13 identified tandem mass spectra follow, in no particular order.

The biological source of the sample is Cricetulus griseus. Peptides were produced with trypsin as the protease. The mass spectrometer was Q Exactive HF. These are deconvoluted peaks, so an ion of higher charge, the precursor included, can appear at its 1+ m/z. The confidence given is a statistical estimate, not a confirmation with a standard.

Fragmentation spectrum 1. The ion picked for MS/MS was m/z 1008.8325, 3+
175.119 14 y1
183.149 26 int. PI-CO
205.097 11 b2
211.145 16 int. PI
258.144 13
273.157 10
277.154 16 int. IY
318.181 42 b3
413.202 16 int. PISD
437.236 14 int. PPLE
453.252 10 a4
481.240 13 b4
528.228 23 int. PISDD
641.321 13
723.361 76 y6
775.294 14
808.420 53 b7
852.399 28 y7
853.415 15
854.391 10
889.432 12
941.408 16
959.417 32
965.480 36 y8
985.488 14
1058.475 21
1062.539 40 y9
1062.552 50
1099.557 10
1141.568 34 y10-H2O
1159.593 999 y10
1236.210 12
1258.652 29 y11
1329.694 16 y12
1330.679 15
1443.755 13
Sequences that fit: {"GFIYLDVPISDDSC[Carbamidomethyl]IAVPPLEGFVMNR": 0.90}

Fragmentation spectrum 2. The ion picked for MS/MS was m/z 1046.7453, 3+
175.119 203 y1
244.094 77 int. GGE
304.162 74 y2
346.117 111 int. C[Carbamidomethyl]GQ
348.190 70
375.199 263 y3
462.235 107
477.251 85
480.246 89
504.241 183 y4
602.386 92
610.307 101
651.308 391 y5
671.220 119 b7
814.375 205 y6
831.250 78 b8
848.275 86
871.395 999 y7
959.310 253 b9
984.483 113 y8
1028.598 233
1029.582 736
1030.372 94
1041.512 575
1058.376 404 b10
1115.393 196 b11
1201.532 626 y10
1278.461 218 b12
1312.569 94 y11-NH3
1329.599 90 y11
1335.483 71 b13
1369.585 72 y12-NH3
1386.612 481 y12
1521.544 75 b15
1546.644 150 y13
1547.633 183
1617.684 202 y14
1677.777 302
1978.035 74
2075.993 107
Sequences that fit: {"GGSGHC[Carbamidomethyl]DC[Carbamidomethyl]QVGYGGEAC[Carbamidomethyl]GQC[Carbamidomethyl]GLGYFEAER": 0.99}

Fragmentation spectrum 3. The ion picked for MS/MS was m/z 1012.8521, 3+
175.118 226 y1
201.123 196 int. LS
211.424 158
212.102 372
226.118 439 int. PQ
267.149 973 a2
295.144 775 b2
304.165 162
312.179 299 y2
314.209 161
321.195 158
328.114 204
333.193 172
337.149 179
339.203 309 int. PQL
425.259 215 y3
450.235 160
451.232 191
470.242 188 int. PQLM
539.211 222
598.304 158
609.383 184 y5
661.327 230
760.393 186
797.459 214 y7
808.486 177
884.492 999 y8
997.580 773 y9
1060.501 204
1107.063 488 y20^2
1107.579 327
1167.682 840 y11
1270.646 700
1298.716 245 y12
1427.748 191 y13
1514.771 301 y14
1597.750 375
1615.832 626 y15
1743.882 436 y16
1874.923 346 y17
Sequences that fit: {"FFIGVMEPQLMQTSEMGILSSTALLHR": 0.99}

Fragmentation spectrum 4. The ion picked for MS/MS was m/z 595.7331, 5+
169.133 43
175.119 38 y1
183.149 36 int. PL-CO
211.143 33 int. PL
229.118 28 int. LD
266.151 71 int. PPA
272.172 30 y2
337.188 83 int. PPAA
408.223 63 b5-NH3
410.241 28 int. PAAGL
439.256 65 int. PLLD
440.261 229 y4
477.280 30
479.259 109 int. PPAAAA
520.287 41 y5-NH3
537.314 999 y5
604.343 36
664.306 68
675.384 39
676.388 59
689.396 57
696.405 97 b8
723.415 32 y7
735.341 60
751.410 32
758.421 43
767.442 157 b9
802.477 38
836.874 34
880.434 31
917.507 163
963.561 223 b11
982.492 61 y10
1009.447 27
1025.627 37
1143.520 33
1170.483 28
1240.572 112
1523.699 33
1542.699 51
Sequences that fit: {"KPAAGLSAAPVPPAAAAPLLDLGSDSVPPAPR": 0.90}

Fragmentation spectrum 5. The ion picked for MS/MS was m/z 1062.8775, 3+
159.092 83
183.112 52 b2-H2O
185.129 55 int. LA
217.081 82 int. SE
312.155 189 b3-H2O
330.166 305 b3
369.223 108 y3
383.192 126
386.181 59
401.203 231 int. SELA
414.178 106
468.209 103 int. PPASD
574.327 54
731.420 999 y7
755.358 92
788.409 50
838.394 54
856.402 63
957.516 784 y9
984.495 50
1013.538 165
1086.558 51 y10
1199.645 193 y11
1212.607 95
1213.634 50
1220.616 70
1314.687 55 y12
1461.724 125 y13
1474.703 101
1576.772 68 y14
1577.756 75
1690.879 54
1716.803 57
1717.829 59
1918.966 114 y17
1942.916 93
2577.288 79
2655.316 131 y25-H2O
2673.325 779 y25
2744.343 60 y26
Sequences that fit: {"ISELAPPASDSTVTKLDFDLEPEPPPAPPR": 0.90}

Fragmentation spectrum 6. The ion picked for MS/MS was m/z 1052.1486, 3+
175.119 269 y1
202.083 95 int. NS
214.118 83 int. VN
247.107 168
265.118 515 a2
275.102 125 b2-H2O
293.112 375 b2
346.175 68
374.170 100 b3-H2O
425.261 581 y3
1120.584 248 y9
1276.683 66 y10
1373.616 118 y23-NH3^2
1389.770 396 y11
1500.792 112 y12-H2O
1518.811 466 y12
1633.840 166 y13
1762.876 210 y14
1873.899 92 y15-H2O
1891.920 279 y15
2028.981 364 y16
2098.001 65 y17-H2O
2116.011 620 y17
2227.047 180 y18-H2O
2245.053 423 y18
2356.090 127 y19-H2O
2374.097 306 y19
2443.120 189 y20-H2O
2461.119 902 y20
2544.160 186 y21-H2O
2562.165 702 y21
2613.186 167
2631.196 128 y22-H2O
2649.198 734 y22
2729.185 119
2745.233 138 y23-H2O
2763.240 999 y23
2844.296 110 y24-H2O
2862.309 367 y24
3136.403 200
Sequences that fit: {"EYVNSTSEESHEEDEIRPVQQQDLHR": 0.99}

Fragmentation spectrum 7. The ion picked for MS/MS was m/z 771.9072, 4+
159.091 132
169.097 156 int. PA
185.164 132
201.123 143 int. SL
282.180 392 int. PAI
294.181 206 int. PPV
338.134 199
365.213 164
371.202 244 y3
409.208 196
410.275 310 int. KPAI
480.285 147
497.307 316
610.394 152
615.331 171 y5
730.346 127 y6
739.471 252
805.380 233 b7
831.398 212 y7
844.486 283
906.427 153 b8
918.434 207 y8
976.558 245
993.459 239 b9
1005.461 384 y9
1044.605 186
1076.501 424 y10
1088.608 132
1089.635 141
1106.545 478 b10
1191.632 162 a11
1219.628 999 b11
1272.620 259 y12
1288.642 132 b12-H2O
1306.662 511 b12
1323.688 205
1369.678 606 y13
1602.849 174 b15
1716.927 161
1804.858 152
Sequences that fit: {"[Gln->pyro-Glu]-QDDRPPLTSLLSKPAIPPVASSTDMLHSK": 0.99}

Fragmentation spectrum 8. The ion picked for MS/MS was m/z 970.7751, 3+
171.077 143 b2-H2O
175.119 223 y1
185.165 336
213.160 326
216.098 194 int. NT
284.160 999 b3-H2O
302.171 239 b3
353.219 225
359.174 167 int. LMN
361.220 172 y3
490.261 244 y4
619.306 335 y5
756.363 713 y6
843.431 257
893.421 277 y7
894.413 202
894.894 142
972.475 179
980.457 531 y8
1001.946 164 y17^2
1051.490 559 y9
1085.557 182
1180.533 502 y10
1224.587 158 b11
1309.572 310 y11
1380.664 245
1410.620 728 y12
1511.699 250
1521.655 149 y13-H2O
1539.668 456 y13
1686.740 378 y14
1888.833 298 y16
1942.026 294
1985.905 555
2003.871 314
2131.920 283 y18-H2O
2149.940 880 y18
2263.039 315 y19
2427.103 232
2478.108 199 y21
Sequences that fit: {"STLMNTLFNTTFETEEASHHEESVR": 0.99}

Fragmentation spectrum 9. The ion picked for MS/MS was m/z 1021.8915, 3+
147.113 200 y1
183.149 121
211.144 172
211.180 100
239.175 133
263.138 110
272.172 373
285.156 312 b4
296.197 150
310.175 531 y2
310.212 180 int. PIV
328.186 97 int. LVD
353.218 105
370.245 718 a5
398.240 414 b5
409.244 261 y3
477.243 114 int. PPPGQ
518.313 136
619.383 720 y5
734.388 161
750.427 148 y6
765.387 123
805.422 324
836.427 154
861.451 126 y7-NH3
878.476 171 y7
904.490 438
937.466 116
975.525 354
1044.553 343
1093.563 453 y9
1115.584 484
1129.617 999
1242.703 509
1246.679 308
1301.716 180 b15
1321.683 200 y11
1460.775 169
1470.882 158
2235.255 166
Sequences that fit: {"GLGGIPPPGQSGLAVASALVDISQQMPIVYK": 0.90}

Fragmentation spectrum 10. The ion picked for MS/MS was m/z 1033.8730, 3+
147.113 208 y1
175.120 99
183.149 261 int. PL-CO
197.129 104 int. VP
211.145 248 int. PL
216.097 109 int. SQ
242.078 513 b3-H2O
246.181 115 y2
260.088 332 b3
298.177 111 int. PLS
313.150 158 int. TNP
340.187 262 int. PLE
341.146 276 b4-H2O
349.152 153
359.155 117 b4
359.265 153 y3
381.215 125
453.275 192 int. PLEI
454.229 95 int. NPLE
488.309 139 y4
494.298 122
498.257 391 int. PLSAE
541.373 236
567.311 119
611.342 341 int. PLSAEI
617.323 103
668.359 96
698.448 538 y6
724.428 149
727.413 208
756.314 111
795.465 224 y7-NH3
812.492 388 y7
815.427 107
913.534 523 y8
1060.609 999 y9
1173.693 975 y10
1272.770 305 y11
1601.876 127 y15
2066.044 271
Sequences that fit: {"DGSVPLSAEILAGGC[Carbamidomethyl]AGGSQVIFTNPLEIVK": 0.90}

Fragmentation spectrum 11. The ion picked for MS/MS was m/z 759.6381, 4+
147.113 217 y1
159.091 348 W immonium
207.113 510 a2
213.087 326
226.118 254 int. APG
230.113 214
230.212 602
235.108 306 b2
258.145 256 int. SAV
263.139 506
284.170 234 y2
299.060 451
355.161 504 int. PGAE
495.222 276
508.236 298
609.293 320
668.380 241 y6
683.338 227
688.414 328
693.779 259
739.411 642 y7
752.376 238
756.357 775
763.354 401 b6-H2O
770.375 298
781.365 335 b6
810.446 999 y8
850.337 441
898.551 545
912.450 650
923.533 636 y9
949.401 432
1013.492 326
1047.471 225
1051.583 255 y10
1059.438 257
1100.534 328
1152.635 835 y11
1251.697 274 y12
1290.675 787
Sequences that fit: {"SFFWNVAPGAESAVASYVTQLAAAEALHK": 0.90}

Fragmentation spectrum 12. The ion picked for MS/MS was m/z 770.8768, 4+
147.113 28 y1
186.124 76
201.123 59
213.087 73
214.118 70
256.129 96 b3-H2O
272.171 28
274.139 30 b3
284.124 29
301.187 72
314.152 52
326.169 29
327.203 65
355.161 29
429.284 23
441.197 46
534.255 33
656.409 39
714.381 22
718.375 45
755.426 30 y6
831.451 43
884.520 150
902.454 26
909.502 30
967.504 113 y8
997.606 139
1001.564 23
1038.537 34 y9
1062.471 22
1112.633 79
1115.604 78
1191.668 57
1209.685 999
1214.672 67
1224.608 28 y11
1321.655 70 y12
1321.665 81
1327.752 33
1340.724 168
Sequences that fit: {"SSVVDDMVQSNHILYAPGEAPDHC[Carbamidomethyl]VVIK": 0.90}

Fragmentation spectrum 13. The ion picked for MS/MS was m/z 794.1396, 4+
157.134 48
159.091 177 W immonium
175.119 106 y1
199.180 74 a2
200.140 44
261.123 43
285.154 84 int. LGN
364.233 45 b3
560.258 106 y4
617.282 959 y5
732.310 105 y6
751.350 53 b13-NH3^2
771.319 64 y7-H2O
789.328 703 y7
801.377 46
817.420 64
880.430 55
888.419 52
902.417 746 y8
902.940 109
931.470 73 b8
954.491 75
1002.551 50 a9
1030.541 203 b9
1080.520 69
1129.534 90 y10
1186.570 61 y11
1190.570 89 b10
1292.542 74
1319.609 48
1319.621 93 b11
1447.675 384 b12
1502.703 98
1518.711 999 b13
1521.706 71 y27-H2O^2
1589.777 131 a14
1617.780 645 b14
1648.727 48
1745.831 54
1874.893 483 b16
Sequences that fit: {"LLHSTHQNVC[Carbamidomethyl]EQAVWALGNIIGDGPQC[Carbamidomethyl]R": 0.99}